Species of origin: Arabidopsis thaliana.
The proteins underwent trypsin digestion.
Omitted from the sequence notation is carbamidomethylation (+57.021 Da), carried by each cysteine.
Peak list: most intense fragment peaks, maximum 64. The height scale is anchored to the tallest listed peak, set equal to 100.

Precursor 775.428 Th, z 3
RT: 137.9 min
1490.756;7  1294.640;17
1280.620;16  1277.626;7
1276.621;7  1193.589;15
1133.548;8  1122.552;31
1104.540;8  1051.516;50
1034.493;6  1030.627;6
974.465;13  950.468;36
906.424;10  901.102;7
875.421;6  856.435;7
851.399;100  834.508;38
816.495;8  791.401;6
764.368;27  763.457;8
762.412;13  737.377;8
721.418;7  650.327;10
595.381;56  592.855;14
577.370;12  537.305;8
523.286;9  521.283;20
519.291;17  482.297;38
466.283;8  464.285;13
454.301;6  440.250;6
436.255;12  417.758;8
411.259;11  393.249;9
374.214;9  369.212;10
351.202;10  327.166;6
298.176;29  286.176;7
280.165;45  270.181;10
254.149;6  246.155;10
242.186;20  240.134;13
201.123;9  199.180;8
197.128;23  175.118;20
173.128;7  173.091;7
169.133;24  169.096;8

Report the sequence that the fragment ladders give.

With m/z 775.428 and charge 3+, the precursor has a neutral mass of 2323.262 Da.

From a start of water plus a proton (19.018), the y ions read from the C-terminal end:
y1 175.118: +156.100 = R
y2 246.155: +71.037 = A
y3 374.214: +128.059 = Q
y4 521.283: +147.069 = F
y5 650.327: +129.044 = E
y6 764.368: +114.041 = N
y7 851.399: +87.031 = S
y8 950.468: +99.069 = V
y9 1051.516: +101.048 = T
y10 1122.552: +71.036 = A
y11 1193.589: +71.037 = A
y12 1294.640: +101.051 = T
y14 1490.756: +196.116 = a gap consistent with P + V
Beyond the last y ion, up to the whole peptide (MH+): 833.51 = unidentified residues

b fragments, read from the N-terminus, starting with one proton (1.007):
b2 197.128: +196.121 = a gap consistent with P + V
b3 298.176: +101.048 = T
b4 411.259: +113.083 = L/I
b5 482.297: +71.038 = A
b6 595.381: +113.084 = L/I
b ion 834.508: +239.127 = unidentified residues
b ion 1030.627: +196.119 = a gap consistent with P + V

Result: [196.121]TLAL[239.127][196.119]TAATVSNEFQAR, incomplete where a mass is shown. L stands for leucine or isoleucine, which have the same mass.

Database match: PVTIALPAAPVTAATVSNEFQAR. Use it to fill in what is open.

196.121 Da is PV, whose residues add up to 196.121.
239.127 Da is PAA, whose residues add up to 239.127.
196.119 Da is PV, whose residues add up to 196.121.
Peptide mass: 2323.254 Da (calculated).

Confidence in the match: 99%
Peak annotations:
int. PA 169.096
a2 169.133
int. TA 173.091
int. VT-CO 173.128
y1 175.118
b2 197.128
int. VT 201.123
int. PAA 240.134
y2 246.155
a3 270.181
b3-H2O 280.165
int. TIA 286.176
b3 298.176
int. APVT 369.212
y3 374.214
b4-H2O 393.249
b4 411.259
int. PAAPV 436.255
int. PVTAA 440.250
a5 454.301
b5-H2O 464.285
b5 482.297
y4 521.283
int. PAAPVT 537.305
b6-H2O 577.370
b6 595.381
y5 650.327
y6 764.368
b9-H2O 816.495
b9 834.508
y7 851.399
y17-H2O^2 856.435
y8 950.468
b11 1030.627
y9-NH3 1034.493
y9 1051.516
y10-H2O 1104.540
y10 1122.552
y11 1193.589
y12-H2O 1276.621
y12-H2O+i 1277.626
y12 1294.640
y14 1490.756